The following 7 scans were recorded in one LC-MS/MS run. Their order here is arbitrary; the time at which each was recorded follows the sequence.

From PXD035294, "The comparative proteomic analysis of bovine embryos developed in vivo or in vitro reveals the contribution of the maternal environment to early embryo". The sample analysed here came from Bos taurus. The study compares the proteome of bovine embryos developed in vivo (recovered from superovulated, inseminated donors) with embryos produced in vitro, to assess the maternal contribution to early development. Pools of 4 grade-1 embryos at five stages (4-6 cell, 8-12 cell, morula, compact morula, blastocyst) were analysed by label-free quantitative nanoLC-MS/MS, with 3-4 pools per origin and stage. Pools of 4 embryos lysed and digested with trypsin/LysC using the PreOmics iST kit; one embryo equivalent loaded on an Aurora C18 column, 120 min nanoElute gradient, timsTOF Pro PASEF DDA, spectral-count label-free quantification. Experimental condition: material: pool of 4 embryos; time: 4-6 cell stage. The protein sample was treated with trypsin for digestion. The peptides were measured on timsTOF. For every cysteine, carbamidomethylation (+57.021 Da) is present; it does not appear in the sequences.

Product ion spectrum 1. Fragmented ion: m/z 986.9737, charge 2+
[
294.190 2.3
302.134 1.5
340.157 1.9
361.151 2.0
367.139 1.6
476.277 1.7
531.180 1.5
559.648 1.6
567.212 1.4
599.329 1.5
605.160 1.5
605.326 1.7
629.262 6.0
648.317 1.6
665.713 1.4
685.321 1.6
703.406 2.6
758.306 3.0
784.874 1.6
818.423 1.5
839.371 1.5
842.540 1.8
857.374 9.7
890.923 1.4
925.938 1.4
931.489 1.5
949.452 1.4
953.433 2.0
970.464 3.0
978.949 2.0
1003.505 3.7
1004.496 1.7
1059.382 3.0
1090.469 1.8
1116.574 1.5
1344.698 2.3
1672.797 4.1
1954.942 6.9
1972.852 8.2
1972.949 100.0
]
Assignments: precursor at 1972.949, b7 at 857.374, b5 at 629.262, y9 at 1003.505, b8 at 970.464, b6 at 758.306, y6 at 703.406, y12 at 1344.698, b8-NH3 at 953.433, y4 at 476.277, b3 at 367.139, b12^2 at 685.321, y11-H2O^2 at 599.329, b7-H2O at 839.371, y7 at 818.423, y10 at 1116.574
Call: DHNYVEVLGQDVQESLK
Probability correct: 0.99
RT: 74.7 min

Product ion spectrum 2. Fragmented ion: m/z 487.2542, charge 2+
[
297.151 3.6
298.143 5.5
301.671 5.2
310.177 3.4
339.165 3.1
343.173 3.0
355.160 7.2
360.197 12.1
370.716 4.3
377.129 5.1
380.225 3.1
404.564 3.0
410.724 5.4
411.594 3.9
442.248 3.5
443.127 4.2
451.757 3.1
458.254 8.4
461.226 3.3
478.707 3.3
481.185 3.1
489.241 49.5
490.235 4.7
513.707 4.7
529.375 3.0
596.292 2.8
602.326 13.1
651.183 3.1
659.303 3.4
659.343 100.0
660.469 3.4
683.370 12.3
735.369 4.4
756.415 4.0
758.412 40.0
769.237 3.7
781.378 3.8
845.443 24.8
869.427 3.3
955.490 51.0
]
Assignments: y7 at 659.343, y5 at 489.241, y8 at 758.412, y9 at 845.443, y6 at 602.326, y4 at 360.197, b4-NH3 at 355.160, b3-NH3 at 298.143, b9-H2O at 781.378, b3-H2O at 297.151, y4-NH3 at 343.173
Call: QSVGIEGGAR
Probability correct: 0.99
RT: 10.5 min

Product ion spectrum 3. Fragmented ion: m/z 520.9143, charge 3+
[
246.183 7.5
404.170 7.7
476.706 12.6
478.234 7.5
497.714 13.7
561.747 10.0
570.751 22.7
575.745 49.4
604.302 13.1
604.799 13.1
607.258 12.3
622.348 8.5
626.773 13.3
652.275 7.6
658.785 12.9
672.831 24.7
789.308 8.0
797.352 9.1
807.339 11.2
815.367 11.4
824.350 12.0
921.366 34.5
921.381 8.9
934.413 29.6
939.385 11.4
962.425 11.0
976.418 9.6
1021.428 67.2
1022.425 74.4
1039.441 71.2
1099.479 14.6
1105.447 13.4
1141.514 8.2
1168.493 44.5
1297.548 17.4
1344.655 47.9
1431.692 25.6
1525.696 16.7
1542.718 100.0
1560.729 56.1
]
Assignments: b9-H2O at 1022.425, precursor at 1560.729, b10-H2O^2 at 575.745, y11 at 1344.655, b10 at 1168.493, y12 at 1431.692, y11^2 at 672.831, b11-H2O at 1297.548, y10^2+i at 604.799, y10^2 at 604.302, b5-H2O at 607.258, b8 at 939.385, b7-H2O at 807.339, b8-H2O at 921.381, y5 at 622.348, b7-H2O^2 at 404.170, y2 at 246.183
Call: ESHDRAENTQFVK
Probability correct: 0.99
RT: 7.0 min

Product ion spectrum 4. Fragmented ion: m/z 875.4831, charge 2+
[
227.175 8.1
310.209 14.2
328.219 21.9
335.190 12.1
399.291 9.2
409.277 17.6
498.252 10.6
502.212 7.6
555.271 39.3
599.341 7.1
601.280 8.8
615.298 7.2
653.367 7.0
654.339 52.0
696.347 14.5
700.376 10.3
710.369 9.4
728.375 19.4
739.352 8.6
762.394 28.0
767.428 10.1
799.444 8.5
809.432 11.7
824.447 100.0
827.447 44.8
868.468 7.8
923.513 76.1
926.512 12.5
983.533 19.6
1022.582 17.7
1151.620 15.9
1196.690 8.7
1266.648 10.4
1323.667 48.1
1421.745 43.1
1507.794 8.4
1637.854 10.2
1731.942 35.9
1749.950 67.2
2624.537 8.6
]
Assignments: y8 at 824.447, y9 at 923.513, precursor at 1749.950, y6 at 654.339, y13 at 1323.667, b8 at 827.447, y5 at 555.271, y15^2 at 762.394, b3 at 328.219, b10 at 983.533, b7 at 728.375, y10 at 1022.582, b4-H2O at 409.277, y11 at 1151.620, b3-H2O at 310.209, b9 at 926.512, y3 at 335.190, b8-H2O at 809.432, y4 at 498.252, y12 at 1266.648, y7 at 767.428, b7-H2O at 710.369, a8 at 799.444, b2 at 227.175, b6 at 599.341
Call: ILTVGDEVVGIVGYTSK
Probability correct: 0.99
RT: 79.7 min

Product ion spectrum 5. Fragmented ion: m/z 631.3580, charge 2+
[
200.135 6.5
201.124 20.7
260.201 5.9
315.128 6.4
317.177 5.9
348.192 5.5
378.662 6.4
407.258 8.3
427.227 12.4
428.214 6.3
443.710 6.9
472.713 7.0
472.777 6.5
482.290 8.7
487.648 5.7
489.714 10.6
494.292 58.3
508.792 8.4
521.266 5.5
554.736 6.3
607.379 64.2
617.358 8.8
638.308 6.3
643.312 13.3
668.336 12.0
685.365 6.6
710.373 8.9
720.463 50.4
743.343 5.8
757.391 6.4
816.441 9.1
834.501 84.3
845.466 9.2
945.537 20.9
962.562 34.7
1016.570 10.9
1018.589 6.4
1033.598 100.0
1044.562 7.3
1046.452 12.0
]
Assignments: y9 at 1033.598, y7 at 834.501, y5 at 607.379, y4 at 494.292, y6 at 720.463, y8 at 962.562, y8-NH3 at 945.537, a2 at 201.124, internal IAQN at 427.227, y9-NH3 at 1016.570, y9-NH3^2 at 508.792, y3 at 407.258, y8-H2O^2 at 472.777, b6-NH3 at 638.308, b4 at 428.214, y2 at 260.201, internal LSF at 348.192
Call: DIAQNILSFLK
Probability correct: 0.99
RT: 96.0 min

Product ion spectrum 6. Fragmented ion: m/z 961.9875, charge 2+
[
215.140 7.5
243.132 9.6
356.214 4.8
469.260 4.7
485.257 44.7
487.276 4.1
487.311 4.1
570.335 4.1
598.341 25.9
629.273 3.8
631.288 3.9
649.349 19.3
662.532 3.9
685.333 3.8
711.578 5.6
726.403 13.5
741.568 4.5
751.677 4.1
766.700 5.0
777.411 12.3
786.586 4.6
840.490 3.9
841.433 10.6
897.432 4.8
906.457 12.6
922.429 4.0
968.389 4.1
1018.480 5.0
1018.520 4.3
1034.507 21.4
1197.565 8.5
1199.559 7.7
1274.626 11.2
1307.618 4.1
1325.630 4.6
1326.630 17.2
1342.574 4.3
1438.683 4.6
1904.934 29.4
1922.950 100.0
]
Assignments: b4 at 485.257, b5 at 598.341, y9 at 1034.507, y6 at 649.349, b6 at 726.403, y8 at 906.457, y7 at 777.411, b10 at 1274.626, b2 at 243.132, y10 at 1197.565, a2 at 215.140, b3 at 356.214, y11 at 1325.630, y11-H2O at 1307.618
Call: LELEIQYQEQTNSSLK
Probability correct: 0.99
RT: 59.7 min

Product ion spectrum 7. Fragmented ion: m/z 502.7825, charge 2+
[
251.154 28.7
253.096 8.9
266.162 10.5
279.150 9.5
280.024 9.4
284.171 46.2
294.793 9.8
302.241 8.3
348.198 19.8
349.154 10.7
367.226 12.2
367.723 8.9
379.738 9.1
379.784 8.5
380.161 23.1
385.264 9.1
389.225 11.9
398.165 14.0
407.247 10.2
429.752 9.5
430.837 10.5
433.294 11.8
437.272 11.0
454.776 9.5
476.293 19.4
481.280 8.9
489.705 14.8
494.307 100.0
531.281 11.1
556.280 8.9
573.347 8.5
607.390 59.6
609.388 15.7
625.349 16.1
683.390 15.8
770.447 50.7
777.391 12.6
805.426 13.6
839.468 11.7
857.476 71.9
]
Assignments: y4 at 494.307, y7 at 857.476, y5 at 607.390, y6 at 770.447, y2 at 284.171, b3-H2O at 380.161, internal PIH at 348.198, y4-H2O at 476.293, b3 at 398.165, y7-H2O at 839.468
Call: FSYLPIHK
Probability correct: 0.99
RT: 37.8 min